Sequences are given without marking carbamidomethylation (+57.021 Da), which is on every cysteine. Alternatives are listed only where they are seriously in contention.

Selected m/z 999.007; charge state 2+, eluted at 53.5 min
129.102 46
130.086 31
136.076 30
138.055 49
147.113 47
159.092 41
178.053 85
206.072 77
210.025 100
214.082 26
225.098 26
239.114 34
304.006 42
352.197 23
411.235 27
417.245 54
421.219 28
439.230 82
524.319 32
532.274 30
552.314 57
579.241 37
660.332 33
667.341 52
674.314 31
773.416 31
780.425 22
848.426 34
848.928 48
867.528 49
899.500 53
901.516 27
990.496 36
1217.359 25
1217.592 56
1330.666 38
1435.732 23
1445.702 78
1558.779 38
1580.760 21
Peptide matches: {"SLTHLDLGSNWLQDNGVK": 0.99}
Elemental formula: C87H137N25O29
Monoisotopic mass: 1996.0014 Da
Share of listed intensity explained: 60%
Bonds covered: 10 of 17
Organism: Homo sapiens
Neutral mass: 1995.999 Da
Order taken from the database: S1-T3, G8-W11, N15-V17
Fragment matches:
mz,ion
129.102,y1-H2O+
130.086,y1-NH3+
147.113,y1+
159.092,imm W
239.114,int(TH)
352.197,int(LTH)
411.235,a4+
417.245,y4+
421.219,b4-H2O+
439.230,b4+
524.319,a5+
532.274,y5+
552.314,b5+
660.332,y6+
667.341,b6+
773.416,y7+
780.425,b7+
848.426,y15++
848.928,y15++ isotope
990.496,precursor-NH3++
1217.592,y11+
1330.666,y12+
1445.702,y13+
1558.779,y14+
1580.760,b14+

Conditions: Origin (species): Homo sapiens. Single-cell label-free proteomics compared human oocytes at the germinal vesicle (immature) stage with metaphase II oocytes matured in vitro or in vivo, to describe protein changes during maturation and heterogeneity of in vitro matured oocytes. Several oocytes were often taken from the same donor. Conditions of this sample: material: oocyte (single cell); time: metaphase II; treatment: in vivo maturation. Proteolytic enzyme: trypsin. Data were collected with HCD fragmentation on Q Exactive HF.